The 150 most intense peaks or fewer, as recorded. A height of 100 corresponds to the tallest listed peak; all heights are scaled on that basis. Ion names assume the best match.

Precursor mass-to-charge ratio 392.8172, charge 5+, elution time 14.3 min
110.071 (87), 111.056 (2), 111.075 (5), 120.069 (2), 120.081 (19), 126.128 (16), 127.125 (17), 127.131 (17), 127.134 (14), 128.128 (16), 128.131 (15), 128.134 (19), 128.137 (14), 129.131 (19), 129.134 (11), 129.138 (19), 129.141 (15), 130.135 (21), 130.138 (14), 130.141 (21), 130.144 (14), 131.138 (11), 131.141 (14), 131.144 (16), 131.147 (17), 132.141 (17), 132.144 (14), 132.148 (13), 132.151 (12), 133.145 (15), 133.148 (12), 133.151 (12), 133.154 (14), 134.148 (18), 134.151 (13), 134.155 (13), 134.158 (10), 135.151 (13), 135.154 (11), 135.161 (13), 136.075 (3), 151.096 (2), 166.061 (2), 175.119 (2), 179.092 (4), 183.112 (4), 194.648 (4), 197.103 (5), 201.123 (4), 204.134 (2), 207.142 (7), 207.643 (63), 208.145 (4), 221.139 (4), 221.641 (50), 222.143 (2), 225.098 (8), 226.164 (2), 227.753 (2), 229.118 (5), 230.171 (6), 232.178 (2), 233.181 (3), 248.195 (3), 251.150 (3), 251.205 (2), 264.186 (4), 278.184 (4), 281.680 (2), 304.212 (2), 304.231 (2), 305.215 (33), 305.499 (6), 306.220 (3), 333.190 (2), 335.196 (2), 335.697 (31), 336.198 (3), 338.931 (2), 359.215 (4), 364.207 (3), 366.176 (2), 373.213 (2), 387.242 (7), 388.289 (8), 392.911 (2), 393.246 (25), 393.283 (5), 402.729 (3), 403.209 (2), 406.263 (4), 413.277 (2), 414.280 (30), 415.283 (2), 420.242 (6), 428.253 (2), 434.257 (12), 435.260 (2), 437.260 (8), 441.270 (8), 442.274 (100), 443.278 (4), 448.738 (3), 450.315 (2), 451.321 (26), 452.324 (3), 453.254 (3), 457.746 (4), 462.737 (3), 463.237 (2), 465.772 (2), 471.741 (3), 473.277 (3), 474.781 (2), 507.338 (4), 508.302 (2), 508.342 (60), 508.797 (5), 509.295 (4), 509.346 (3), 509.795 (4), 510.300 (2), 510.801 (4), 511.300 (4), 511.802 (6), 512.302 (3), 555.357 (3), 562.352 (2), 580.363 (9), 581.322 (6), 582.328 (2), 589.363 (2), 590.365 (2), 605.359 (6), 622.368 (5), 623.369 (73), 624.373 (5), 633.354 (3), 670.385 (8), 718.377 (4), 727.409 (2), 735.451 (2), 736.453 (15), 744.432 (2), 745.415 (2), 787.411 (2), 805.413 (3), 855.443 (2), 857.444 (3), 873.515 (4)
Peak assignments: 451.32 -> y(1); 226.16 -> y(1)(2+); 580.36 -> y(2); 359.22 -> y(3)(2+); 402.73 -> y(4)(2+); 453.25 -> y(5)(2+); 434.26 -> b(1); 581.32 -> b(2); 718.38 -> b(3); 805.41 -> b(4); 403.21 -> b(4)(2+); 471.74 -> b(5)(2+); 562.35 -> y(2)-H2O; 281.68 -> y(2)-H2O(2+); 787.41 -> b(4)-H2O; 462.74 -> b(5)-H2O(2+); 406.26 -> a(1); 110.07 -> imm(H); 120.08 -> imm(F); 305.22 -> cleaved tag; 126.13 -> tag reporter; 127.13 -> tag reporter; 127.13 -> tag reporter; 127.13 -> tag reporter; 128.13 -> tag reporter; 128.13 -> tag reporter; 128.13 -> tag reporter; 128.14 -> tag reporter; 129.13 -> tag reporter; 129.13 -> tag reporter; 129.14 -> tag reporter; 129.14 -> tag reporter; 130.14 -> tag reporter; 130.14 -> tag reporter; 130.14 -> tag reporter; 130.14 -> tag reporter; 131.14 -> tag reporter; 131.14 -> tag reporter; 131.14 -> tag reporter; 131.15 -> tag reporter; 132.14 -> tag reporter; 132.14 -> tag reporter; 132.15 -> tag reporter; 132.15 -> tag reporter; 133.15 -> tag reporter; 133.15 -> tag reporter; 133.15 -> tag reporter; 133.15 -> tag reporter; 134.15 -> tag reporter; 134.15 -> tag reporter; 134.16 -> tag reporter; 134.16 -> tag reporter; 135.15 -> tag reporter; 135.15 -> tag reporter; 135.16 -> tag reporter; 111.08 -> imm(H) iso1; 306.22 -> cleaved tag iso1; 435.26 -> b(1) iso1; 452.32 -> y(1) iso1; 463.24 -> b(5)-H2O(2+) iso1; 582.33 -> b(2) iso1
Potential peptides:
- [TMTpro]-EFHSHLTSHEK[TMTpro] | 0.99
Modifications: a TMTpro tag on the N-terminus and a TMTpro tag on K11
Elemental formula: C75[13C]14H136N20[15N]4O25
Theoretical neutral mass: 1959.0460 Da
Matched intensity: 51%
Bonds covered: 10 of 10
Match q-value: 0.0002
Species: Homo sapiens
Observed mass: 1959.050 Da
Stretches of unproven order: none

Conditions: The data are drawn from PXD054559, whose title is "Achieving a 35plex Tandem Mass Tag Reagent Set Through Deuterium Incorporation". The sample under study is from Homo sapiens. Recorded for this sample: material: cells. The peptides result from digestion with trypsin. MS2 fragmentation method: HCD.